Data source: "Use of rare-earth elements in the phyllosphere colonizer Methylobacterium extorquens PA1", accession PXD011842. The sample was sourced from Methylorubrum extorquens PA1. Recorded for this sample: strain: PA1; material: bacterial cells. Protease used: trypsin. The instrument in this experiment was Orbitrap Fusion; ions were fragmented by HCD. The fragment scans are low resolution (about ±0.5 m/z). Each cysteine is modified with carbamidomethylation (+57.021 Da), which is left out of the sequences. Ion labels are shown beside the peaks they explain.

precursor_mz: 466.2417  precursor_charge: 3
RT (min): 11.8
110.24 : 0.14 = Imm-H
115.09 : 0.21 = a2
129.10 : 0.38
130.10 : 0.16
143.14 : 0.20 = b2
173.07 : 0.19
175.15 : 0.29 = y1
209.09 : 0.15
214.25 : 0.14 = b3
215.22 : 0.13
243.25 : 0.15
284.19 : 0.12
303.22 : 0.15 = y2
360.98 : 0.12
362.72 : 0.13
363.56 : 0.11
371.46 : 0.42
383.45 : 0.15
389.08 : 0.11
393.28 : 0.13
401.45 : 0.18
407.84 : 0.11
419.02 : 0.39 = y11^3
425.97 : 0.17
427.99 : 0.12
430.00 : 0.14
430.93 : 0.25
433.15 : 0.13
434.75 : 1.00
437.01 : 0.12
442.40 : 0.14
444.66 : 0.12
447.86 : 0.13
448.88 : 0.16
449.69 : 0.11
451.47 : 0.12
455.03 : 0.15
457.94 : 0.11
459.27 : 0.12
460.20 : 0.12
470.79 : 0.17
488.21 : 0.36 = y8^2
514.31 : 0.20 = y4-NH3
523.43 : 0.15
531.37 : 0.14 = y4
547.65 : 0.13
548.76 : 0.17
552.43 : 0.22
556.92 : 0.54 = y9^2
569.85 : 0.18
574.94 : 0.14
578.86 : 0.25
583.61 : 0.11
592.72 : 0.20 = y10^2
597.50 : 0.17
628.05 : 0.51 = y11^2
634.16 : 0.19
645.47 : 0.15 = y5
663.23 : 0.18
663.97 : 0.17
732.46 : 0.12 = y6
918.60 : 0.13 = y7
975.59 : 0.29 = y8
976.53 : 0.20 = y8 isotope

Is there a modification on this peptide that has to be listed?
No, nothing to report.

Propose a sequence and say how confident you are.
AAAAHGWSNEVKR
Confidence: confident

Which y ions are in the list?
y1, y2, y4, y5, y6, y7, y8, y9, y10 and y11.